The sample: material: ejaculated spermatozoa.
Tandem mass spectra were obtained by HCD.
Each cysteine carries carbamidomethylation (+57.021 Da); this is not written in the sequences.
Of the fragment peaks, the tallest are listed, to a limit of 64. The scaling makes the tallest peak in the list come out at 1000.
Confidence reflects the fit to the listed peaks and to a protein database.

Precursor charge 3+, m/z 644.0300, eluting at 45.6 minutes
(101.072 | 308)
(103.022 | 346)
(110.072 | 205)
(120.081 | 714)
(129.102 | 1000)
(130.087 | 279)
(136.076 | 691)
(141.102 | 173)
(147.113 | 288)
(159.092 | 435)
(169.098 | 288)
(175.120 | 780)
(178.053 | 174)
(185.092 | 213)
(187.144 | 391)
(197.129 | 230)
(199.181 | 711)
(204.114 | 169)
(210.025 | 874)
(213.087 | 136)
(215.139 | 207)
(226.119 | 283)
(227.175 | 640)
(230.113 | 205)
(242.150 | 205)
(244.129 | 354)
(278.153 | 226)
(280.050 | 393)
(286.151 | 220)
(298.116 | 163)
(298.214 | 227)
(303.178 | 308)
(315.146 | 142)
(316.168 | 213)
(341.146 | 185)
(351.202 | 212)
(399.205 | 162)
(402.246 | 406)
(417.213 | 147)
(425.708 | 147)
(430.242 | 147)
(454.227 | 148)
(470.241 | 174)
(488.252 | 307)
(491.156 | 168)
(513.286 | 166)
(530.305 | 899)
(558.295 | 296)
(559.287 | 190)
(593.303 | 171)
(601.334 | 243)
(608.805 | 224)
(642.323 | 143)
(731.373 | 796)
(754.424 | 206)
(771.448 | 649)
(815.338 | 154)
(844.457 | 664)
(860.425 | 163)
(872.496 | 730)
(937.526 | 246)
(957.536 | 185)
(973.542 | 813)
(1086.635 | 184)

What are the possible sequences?
KDPAFTALLTTQLQVQR [99%]

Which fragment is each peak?
Imm-Q 101.072 | Imm-F 120.081 | internal PA-CO 141.102 | internal PA 169.098 | y1+ 175.120 | internal DP-CO 185.092 | internal LT-CO 187.144 | internal LT-H2O 197.129 | internal LL-CO 199.181 | internal DP 213.087 | internal LT 215.139 | b2-H2O+ 226.119 | internal LL 227.175 | internal TQ 230.113 | internal QL 242.150 | b2+ 244.129 | y2-NH3+ 286.151 | internal ALL 298.214 | y2+ 303.178 | internal PAF 316.168 | y3+ 402.246 | internal PAFT 417.213 | internal PAFTA 488.252 | y4+ 530.305 | b5+ 559.287 | y16+++ 601.334 | b6-H2O+ 642.323 | b7+ 731.373 | y6-NH3+ 754.424 | y6+ 771.448 | b8+ 844.457 | y7+ 872.496 | b9+ 957.536 | y8+ 973.542 | y9+ 1086.635